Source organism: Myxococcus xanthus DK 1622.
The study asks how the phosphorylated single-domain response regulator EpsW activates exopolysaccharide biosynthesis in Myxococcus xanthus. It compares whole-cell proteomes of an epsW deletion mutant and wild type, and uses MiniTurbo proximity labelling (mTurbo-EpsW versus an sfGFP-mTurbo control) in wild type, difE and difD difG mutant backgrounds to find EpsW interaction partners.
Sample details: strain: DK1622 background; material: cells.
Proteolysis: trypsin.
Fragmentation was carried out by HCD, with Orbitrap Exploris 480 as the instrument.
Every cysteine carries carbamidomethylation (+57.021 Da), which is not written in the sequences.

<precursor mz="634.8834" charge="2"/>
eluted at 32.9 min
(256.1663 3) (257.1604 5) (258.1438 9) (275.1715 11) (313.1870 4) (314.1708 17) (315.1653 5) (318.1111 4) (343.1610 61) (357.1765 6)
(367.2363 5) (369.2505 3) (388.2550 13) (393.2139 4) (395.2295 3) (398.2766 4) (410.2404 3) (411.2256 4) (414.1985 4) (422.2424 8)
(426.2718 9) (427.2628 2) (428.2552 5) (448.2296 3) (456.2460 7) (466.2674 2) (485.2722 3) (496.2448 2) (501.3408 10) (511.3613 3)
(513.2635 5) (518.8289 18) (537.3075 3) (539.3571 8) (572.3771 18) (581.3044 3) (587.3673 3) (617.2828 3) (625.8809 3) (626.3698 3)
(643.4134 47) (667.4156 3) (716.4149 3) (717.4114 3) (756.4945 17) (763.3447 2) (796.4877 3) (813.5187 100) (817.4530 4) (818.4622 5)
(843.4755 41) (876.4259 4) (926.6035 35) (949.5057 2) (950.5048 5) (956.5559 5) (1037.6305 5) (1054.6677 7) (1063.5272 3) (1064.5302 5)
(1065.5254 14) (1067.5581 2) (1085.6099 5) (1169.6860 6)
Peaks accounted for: y8 (813.5187), b3 (343.1610), y6 (643.4134), y9 (926.6035), y5 (572.3771), y7 (756.4945), y3 (388.2550), y2 (275.1715), y4 (501.3408), ALLQ internal (426.2718), y2-NH3 (258.1438), b4 (456.2460), y10 (1054.6677), DQL internal (357.1765), y11 (1169.6860), b5 (513.2635), a3 (315.1653), y2-H2O (257.1604), y10-NH3 (1037.6305), DQLG internal (414.1985), GIAA internal (313.1870), IAA internal (256.1663), a5 (485.2722), p-H2O²⁺ (625.8809), p-NH3²⁺ (626.3698), y8-NH3 (796.4877), IAAL internal (369.2505), b5-NH3 (496.2448)
Rank 1: VDQLGIAALLQK [99%]
Intensity explained: 66%
Neutral mass: 1267.752 Da
Peptide ends: one end was not made by the enzyme